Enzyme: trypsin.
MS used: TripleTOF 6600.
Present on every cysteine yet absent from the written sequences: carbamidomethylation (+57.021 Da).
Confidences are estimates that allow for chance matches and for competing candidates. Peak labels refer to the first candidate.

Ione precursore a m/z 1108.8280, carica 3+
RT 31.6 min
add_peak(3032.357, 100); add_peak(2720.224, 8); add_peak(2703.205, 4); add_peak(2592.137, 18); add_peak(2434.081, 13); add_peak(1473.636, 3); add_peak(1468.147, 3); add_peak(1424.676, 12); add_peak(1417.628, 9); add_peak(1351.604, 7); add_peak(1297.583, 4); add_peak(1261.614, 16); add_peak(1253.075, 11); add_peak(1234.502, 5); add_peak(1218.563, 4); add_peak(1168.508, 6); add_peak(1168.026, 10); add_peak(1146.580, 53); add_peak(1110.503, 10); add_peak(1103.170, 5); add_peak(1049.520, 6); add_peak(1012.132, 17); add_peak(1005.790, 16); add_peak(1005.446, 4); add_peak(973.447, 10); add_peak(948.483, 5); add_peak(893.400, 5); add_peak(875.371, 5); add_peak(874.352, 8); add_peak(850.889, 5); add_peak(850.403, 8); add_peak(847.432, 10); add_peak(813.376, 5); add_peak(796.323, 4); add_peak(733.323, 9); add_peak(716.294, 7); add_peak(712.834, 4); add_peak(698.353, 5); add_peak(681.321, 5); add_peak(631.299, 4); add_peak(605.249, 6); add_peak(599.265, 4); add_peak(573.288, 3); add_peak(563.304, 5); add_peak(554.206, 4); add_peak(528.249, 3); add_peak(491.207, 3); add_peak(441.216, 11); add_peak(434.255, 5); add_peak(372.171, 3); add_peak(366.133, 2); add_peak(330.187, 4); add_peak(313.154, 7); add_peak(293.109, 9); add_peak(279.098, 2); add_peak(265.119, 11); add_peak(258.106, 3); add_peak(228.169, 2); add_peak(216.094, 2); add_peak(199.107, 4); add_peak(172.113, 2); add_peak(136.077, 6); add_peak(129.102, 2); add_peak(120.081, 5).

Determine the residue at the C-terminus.
Lysine, written K.

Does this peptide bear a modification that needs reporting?
No, there is none to report.

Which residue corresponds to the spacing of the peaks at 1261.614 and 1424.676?
The step is 163.062; tyrosine (Y) has residue mass 163.063 and matches it.

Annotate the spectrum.
434.255 (y4), 563.304 (y5), 847.432 (y7), 948.483 (y8), 1049.520 (y9), 1146.580 (y10), 1261.614 (y11), 631.299 (y11^2+), 1424.676 (y12), 712.834 (y12^2+), 850.403 (y15^2+), 973.447 (y17^2+), 1110.503 (y19^2+), 1168.026 (y20^2+), 2434.081 (y21), 1253.075 (y22^2+), 2592.137 (y23), 2720.224 (y24), 1417.628 (y25^2+), 1468.147 (y26^2+), 3032.357 (y27), 293.109 (b2), 491.207 (b4), 605.249 (b5), 733.323 (b6), 129.102 (y1-18), 228.169 (y2-18), 2703.205 (y24-17), 1351.604 (y24-18^2+), 716.294 (b6-17), 874.352 (b8-17), 265.119 (a2), 1103.170 (precursor-17^3+), 199.107 (int PT), 279.098 (int YD), 120.081 (imm(F)), 136.077 (imm(Y))

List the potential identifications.
1. YEPTNQSAVDNCFVSTSYDPTTHFESTVK, confident